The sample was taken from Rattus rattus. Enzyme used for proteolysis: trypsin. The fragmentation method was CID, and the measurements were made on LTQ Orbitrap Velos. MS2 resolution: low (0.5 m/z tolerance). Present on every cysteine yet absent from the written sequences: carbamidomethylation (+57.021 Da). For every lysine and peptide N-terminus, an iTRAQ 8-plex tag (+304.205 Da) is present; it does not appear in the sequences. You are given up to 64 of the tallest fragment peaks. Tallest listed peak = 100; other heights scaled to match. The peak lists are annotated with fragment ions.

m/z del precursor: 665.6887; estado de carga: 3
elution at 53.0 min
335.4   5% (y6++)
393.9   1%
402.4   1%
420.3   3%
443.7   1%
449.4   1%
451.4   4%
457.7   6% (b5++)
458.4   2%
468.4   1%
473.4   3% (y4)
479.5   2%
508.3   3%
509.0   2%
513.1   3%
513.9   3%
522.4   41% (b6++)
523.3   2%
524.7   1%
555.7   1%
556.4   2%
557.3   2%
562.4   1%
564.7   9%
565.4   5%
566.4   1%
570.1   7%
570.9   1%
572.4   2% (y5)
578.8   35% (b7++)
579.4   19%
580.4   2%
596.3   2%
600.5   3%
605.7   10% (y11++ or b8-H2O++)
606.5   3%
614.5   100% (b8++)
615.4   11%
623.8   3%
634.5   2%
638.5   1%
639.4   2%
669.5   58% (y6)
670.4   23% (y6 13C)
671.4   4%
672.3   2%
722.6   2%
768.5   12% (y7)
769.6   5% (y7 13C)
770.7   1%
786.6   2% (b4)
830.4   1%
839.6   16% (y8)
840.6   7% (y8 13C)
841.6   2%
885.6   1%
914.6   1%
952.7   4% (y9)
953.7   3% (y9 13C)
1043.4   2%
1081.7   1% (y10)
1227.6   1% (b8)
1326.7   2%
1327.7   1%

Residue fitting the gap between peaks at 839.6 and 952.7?
For a gap of 113.1, the match is leucine or isoleucine (L/I), with residue mass 113.1.

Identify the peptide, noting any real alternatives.
DHDNQEIAVPVANLR
P(correct): 99%

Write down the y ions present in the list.
y4, y5, y6, y7, y8, y9 and y10.

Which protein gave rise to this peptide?
Nucleoplasmin-3 (Npm3, D3ZYK9, Rattus norvegicus), residues 88 to 102 (not unique: other genes encoding it, 1).

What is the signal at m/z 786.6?
Peak m/z 786.6 -> b4: the first 4 residues (DHDN), charge 1+.